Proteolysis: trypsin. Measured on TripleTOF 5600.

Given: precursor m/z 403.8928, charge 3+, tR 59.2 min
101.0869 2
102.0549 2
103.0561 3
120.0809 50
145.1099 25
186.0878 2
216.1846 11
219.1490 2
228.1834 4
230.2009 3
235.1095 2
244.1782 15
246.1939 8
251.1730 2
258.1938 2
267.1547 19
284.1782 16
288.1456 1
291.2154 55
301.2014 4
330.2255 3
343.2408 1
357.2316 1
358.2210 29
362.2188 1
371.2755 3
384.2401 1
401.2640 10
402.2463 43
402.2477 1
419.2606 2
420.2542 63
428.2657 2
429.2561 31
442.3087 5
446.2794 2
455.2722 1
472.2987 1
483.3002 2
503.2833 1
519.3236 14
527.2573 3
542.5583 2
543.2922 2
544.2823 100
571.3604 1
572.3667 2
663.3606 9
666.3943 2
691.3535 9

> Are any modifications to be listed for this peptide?
Yes. Present: an iTRAQ 4-plex tag on the N-terminus and an iTRAQ 4-plex tag on K8.

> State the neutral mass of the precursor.
Neutral mass: 1208.657 Da; formula: (m/z − 1.00728) × 3.

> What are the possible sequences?
(+144.10)-VNADFVEK(+144.10)
Certainty: secure

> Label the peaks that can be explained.
544.2823	b4
420.2542	y2
291.2154	y1
120.0809	imm F
402.2463	y2-H2O
429.2561	b3
358.2210	b2
145.1099	tag ion
244.1782	b1
519.3236	y3
216.1846	a1
401.2640	a3
691.3535	b5
663.3606	a5
330.2255	a2
527.2573	b4-NH3
102.0549	imm E
666.3943	y4
186.0878	NA internal

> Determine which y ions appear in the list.
y1, y2, y3 and y4.